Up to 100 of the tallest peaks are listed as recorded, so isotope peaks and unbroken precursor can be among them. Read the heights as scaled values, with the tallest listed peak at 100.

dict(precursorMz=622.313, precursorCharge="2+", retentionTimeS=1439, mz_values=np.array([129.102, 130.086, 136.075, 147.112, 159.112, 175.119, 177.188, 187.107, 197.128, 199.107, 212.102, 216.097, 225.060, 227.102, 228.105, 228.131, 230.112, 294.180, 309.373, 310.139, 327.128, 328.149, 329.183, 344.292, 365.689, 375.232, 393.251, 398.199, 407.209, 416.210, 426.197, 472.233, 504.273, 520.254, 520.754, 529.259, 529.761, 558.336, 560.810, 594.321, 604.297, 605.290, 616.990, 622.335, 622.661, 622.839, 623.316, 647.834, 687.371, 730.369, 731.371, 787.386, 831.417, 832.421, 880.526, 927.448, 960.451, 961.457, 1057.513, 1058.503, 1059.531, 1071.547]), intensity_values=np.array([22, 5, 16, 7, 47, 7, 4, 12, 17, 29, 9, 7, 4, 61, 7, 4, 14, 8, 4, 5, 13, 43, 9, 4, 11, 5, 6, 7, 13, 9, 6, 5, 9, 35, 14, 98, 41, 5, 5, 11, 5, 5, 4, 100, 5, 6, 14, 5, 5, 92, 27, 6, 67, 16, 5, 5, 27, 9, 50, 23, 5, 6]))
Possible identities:
1) SVPETPEESIR (secure, 99%)
PTMs: none | Chemical formula: C52H86N14O21 | Calculated mass: 1242.6092 Da | Cleavages seen: 7 of 10 | Source protein: Cullin-5 (cul-5, Q23639) | Protein positions: 110-120
Matched peaks:
mz,ion
159.112,a2
175.119,y1
187.107,b2
197.128,int. VP
199.107,int. TP
227.102,int. PE
228.105,int. PE isotope
310.139,int. PET-H2O
328.149,int. PET
365.689,y6(2+)
375.232,y3
407.209,y7-H2O(2+)
416.210,y7(2+)
504.273,y4
520.254,y9-H2O(2+)
520.754,y9-H2O(2+) isotope
529.259,y9(2+)
529.761,y9(2+) isotope
730.369,y6
731.371,y6 isotope
831.417,y7
832.421,y7 isotope
960.451,y8
961.457,y8 isotope
1057.513,y9

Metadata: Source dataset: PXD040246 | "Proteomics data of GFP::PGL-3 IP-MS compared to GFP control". The material is from Caenorhabditis elegans. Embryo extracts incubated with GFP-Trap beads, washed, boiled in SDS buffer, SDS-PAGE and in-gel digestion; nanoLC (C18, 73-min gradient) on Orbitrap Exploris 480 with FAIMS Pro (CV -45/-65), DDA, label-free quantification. Conditions of this sample: material: embryos; treatment: heat stress (26 °C); extract: GFP-Trap immunoprecipitation. The proteins were cleaved with trypsin. How were the spectra acquired? On Orbitrap Exploris 480, using HCD.